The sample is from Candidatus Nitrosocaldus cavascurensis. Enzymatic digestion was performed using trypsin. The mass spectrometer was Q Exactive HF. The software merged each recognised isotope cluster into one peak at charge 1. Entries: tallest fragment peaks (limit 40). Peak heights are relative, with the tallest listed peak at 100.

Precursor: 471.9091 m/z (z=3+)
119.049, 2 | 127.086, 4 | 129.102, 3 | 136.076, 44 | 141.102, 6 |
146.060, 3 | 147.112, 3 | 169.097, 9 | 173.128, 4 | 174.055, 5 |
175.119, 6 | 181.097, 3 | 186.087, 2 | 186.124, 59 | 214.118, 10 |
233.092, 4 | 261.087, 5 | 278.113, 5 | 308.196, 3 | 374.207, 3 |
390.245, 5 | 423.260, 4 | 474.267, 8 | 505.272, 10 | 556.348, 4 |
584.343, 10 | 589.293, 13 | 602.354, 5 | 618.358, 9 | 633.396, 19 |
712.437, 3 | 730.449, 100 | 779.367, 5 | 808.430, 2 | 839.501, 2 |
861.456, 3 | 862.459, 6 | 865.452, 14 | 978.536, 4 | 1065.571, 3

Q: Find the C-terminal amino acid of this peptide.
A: Arginine (R).

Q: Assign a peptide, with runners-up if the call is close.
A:
#1 YNASIGW(kyn)IDSKR (confidence 90%)

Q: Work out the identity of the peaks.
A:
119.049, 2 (?) | 127.086, 4 (?) | 129.102, 3 (?) | 136.076, 44 (Imm-Y) | 141.102, 6 (?) |
146.060, 3 (?) | 147.112, 3 (?) | 169.097, 9 (?) | 173.128, 4 (?) | 174.055, 5 (?) |
175.119, 6 (y1+) | 181.097, 3 (?) | 186.087, 2 (?) | 186.124, 59 (?) | 214.118, 10 (?) |
233.092, 4 (?) | 261.087, 5 (b2-NH3+) | 278.113, 5 (b2+) | 308.196, 3 (?) | 374.207, 3 (?) |
390.245, 5 (y3+) | 423.260, 4 (?) | 474.267, 8 (int. IGW(kyn)I) | 505.272, 10 (y4+) | 556.348, 4 (?) |
584.343, 10 (?) | 589.293, 13 (?) | 602.354, 5 (?) | 618.358, 9 (y5+) | 633.396, 19 (?) |
712.437, 3 (?) | 730.449, 100 (?) | 779.367, 5 (?) | 808.430, 2 (y6+) | 839.501, 2 (?) |
861.456, 3 (?) | 862.459, 6 (?) | 865.452, 14 (y7+) | 978.536, 4 (y8+) | 1065.571, 3 (y9+)

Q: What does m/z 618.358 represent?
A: That's y5+ at m/z 618.358, in other words the last 5 residues (IDSKR), charge 1+.